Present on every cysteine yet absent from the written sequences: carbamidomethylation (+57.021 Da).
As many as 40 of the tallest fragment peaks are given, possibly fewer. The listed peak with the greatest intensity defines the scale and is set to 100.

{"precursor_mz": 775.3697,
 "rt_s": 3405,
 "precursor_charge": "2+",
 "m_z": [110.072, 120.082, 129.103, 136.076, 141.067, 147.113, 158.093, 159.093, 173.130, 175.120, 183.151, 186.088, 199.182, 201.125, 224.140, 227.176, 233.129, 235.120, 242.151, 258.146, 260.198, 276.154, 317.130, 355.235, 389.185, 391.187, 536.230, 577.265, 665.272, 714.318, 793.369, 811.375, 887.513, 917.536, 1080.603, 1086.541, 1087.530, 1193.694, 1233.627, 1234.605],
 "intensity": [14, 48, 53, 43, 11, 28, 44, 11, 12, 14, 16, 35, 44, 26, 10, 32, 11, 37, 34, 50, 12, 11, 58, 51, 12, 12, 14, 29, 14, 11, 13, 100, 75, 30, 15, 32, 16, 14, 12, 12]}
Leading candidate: NAMFFKPHWDEK (very high)
PTMs: none | Cleavages seen: 9 of 11 | Taxon: Homo sapiens | Precursor neutral mass: 1548.725 Da | Order not shown by the fragments: N1-A2, F5-K6
Fragment assignments: y6 811.375; b3 317.130; y1-H2O 129.103; y2-H2O 258.146; imm F 120.082; a2 158.093; int PH 235.120; b2 186.088; y8 1086.541; y4 577.265; y1 147.113; int PHWD 536.230; int PHWDE 665.272; imm H 110.072; y6-H2O 793.369; y3 391.187; y2 276.154; imm W 159.093; y5 714.318

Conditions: The specimen is from Homo sapiens. Peptides were fragmented with HCD.